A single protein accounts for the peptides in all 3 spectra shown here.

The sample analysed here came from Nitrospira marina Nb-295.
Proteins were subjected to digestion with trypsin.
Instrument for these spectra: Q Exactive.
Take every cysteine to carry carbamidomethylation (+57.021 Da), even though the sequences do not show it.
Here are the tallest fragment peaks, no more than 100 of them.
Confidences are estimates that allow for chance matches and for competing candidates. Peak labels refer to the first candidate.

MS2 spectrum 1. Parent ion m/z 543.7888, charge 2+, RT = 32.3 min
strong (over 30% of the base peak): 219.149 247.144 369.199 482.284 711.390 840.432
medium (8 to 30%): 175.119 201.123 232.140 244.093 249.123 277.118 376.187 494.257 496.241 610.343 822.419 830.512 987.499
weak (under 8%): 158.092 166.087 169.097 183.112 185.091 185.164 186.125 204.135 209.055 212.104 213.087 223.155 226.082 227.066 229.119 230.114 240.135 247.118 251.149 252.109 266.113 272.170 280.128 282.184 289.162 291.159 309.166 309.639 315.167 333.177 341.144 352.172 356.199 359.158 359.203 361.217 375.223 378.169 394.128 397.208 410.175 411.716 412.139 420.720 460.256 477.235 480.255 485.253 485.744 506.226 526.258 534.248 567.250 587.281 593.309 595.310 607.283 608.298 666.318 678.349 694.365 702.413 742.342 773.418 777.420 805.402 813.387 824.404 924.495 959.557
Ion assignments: 840.43 is y7, 219.15 is a2, 711.39 is y6, 369.20 is y3, 247.14 is b2, 482.28 is y4, 232.14 is y2, 610.34 is y5, 987.50 is y8, 277.12 is internal FE, 822.42 is y7-H2O, 175.12 is y1, 494.26 is y8++, 249.12 is internal FE-CO, 376.19 is b3, 352.17 is y3-NH3, 230.11 is internal TQ, 223.16 is internal IH-CO, 477.24 is b4, 506.23 is internal FETQ, 341.14 is internal ETQ-H2O, 411.72 is y7-H2O++, 420.72 is y7++, 251.15 is internal IH, 359.16 is internal ETQ, 587.28 is b5-H2O, 485.74 is y8-NH3++, 694.37 is y6-NH3, 480.26 is internal TQIH, 485.25 is y8-H2O++, 378.17 is internal FET, 212.10 is internal TQ-H2O, 356.20 is y6++, 158.09 is y1-NH3
Hits:
* VFETQIHGR: 99%

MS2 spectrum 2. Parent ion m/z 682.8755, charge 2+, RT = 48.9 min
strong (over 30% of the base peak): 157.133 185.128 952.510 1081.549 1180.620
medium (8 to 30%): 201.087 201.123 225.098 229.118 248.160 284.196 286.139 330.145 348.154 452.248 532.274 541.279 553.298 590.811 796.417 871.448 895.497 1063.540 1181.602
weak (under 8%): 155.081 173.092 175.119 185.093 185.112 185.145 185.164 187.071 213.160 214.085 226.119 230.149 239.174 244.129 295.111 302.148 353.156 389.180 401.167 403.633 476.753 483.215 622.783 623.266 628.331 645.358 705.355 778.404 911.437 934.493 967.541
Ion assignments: 185.13 is b2, 157.13 is a2, 952.51 is y9, 1081.55 is y10, 1180.62 is y11, 553.30 is y5, 796.42 is y7, 284.20 is b3, 229.12 is internal VE, 590.81 is y11++, 1063.54 is y10-H2O, 895.50 is y8, 201.12 is internal VE-CO, 286.14 is internal VEG, 541.28 is y10++, 248.16 is y2, 452.25 is y4, 532.27 is y10-H2O++, 778.40 is y7-H2O, 934.49 is y9-H2O, 244.13 is internal DK, 476.75 is y9++, 185.16 is internal IV-CO, 230.15 is y2-H2O, 213.16 is internal IV, 401.17 is internal EGVD, 187.07 is internal EG
Hits:
* AIVEGVDKTGFTK: 99%

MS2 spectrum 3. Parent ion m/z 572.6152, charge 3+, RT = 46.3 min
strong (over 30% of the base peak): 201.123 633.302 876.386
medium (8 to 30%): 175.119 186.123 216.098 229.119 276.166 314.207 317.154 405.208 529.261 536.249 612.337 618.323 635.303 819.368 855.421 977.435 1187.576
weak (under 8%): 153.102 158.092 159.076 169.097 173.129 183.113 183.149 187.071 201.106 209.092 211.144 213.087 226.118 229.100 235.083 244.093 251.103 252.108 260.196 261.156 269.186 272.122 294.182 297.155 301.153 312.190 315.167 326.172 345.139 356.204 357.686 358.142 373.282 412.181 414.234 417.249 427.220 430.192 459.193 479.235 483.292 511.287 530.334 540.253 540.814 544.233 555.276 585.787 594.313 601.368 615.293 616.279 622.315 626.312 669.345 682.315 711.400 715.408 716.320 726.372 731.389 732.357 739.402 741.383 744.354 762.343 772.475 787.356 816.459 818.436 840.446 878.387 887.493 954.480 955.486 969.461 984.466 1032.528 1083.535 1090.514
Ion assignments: 633.30 is y5, 201.12 is a2, 876.39 is y8, 276.17 is y2, 977.44 is y9, 317.15 is y5++, 536.25 is y4, 229.12 is b2, 405.21 is y3, 819.37 is y7, 175.12 is y1, 1187.58 is y11, 529.26 is b5, 186.12 is internal GK, 216.10 is internal TGG, 739.40 is b7, 430.19 is internal EGKD, 301.15 is internal GKD, 187.07 is internal EG, 744.35 is y14++, 159.08 is internal TG, 183.15 is internal PL-CO, 616.28 is y5-NH3, 244.09 is internal GGE, 158.09 is y1-NH3, 626.31 is b6, 762.34 is y6, 345.14 is internal TGGE, 213.09 is internal DP, 201.11 is internal PM-CO, 211.14 is internal PL, 1083.54 is b11, 315.17 is internal EGK, 229.10 is internal PM, 1090.51 is y10, 312.19 is internal PLT, 615.29 is y5-H2O, 358.14 is internal EPM, 414.23 is b4, 326.17 is internal DPL, 955.49 is b10 isotope, 427.22 is internal DPLT, 711.40 is a7, 555.28 is internal PLTGGE, 954.48 is b10, 840.45 is b8, 297.16 is internal EGK-H2O, 459.19 is internal PMET, 294.18 is internal PLT-H2O
Hits:
* VEGKDPLTGGEPMETR: 99%

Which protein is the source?
Nitrite oxidoreductase beta subunit (nxrB, U6BKS5).

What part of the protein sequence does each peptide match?
AIVEGVDKTGFTK (136-148), VEGKDPLTGGEPMETR (240-255), VFETQIHGR (369-377).

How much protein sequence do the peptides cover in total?
Together they cover 38 out of 399 residues (10%).